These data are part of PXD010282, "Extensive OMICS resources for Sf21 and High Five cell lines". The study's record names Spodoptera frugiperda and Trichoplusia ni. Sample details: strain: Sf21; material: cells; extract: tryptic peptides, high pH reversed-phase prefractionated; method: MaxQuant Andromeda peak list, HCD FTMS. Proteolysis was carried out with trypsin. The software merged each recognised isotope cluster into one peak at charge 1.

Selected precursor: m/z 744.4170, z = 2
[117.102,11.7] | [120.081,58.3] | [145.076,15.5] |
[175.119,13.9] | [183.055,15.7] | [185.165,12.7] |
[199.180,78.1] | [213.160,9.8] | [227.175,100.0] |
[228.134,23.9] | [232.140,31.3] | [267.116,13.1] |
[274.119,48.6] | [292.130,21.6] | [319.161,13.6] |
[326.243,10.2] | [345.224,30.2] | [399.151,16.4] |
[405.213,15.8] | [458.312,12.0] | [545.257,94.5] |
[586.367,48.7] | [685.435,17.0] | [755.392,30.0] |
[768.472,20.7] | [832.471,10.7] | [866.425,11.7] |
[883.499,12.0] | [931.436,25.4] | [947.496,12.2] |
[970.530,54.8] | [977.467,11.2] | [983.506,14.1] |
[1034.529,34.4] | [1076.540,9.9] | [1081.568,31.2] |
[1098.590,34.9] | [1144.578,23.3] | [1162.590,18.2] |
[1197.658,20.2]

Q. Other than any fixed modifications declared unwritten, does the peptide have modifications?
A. Yes, specifically oxidation on M7.

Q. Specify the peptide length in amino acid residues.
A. The peptide is 14 residues long.

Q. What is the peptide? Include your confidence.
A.
1. LLVQSDM[+15.9949]VGAIIGR 0.99

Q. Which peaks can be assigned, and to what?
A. y1 at 175.119, internal LV-CO at 185.165, a2 at 199.180, internal LV at 213.160, b2 at 227.175, internal VQ at 228.134, y2 at 232.140, b3 at 326.243, y3 at 345.224, y4 at 458.312, y6 at 586.367, y7 at 685.435, y8-CH4SO at 768.472, y8 at 832.471, y9-CH4SO at 883.499, y9 at 947.496, y10-CH4SO at 970.530, y10 at 1034.529, y11-CH4SO at 1098.590, y11-H2O at 1144.578, y11 at 1162.590, y12-CH4SO at 1197.658

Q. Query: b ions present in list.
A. b2 and b3.